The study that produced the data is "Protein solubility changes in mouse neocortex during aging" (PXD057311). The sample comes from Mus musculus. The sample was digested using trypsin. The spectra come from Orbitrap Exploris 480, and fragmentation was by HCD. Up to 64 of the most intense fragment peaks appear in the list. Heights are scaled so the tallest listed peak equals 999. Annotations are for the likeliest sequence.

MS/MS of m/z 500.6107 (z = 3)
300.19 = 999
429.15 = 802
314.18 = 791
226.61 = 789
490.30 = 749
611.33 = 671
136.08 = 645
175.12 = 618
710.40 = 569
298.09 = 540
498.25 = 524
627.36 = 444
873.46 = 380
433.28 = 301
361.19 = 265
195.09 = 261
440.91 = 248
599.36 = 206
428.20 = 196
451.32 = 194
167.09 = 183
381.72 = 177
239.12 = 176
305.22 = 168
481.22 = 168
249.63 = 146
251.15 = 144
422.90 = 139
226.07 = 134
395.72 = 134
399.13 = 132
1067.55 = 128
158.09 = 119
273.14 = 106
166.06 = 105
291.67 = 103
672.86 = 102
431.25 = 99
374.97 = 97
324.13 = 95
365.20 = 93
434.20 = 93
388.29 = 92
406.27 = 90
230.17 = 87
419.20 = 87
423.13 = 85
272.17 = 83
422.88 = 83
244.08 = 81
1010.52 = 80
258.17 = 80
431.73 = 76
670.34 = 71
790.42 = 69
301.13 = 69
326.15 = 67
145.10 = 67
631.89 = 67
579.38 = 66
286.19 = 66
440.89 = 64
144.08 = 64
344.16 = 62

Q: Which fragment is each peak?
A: 175.12 y1, 361.19 y3, 498.25 y4, 249.63 y4++, 611.33 y5, 710.40 y6, 873.46 y7, 1010.52 y8, 1067.55 y9, 433.28 b1, 490.30 b2, 627.36 b3, 314.18 b3++, 790.42 b4, 395.72 b4++, 158.09 y1-NH3, 344.16 y3-NH3, 481.22 y4-NH3, 599.36 a3, 167.09 int GH-CO, 195.09 int GH, 251.15 int IH, 273.14 int HY-CO, 301.13 int HY, 324.13 int HGE, 136.08 imm(Y), 305.22 tag ion

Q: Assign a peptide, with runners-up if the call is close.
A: (+304.21)-QGHYVIHGER, near certain

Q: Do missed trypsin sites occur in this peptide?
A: It has none.

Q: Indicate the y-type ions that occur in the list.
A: y1, y3, y4, y5, y6, y7, y8 and y9.

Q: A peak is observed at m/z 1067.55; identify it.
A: m/z 1067.55, ion y9, the last 9 residues (GHYVIHGER), charge 1+.

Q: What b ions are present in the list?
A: b1, b2, b3 and b4.